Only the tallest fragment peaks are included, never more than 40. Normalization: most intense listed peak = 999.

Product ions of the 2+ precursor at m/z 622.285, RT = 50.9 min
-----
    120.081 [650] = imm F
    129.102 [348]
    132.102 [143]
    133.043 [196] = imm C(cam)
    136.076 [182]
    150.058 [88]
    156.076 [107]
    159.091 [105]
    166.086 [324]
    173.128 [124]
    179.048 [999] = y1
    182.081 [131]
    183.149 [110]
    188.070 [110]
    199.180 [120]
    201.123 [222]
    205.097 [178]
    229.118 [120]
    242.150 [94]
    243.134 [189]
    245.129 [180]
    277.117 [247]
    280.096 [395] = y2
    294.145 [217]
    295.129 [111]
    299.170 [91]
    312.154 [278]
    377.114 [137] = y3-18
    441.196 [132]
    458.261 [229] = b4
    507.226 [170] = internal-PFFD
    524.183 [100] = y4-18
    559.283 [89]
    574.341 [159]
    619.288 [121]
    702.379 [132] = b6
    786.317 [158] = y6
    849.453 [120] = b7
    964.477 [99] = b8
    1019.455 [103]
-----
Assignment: KTDLPFFDTC[Carbamidomethyl]
Confidence: near certain
Modified residues: carbamidomethylation on C10
Share of listed intensity explained: 43%
Bonds covered: 5 of 9
From protein: Dimethyladenosine transferase (DIMT1, Q9UNQ2)
Location: 116-125
Organism: Homo sapiens
Precursor neutral mass: 1242.555 Da
Cleavage: one end was not made by the enzyme
Stretches of unproven order: K1-L4, P5-F6

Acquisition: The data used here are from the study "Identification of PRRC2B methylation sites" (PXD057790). The sample material stems from Homo sapiens. Anti-HA immunoprecipitation from HEK 293T cells; S-trap digestion with chymotrypsin, reduction and alkylation, Oasis HLB cleanup; nanoAcquity nanoLC on Q Exactive Plus, DDA Top10; Proteome Discoverer search for arginine methylation. Sample details: strain: HEK 293T; extract: chymotrypsin digest. Proteolytic enzyme: chymotrypsin. MS2 fragmentation method: HCD.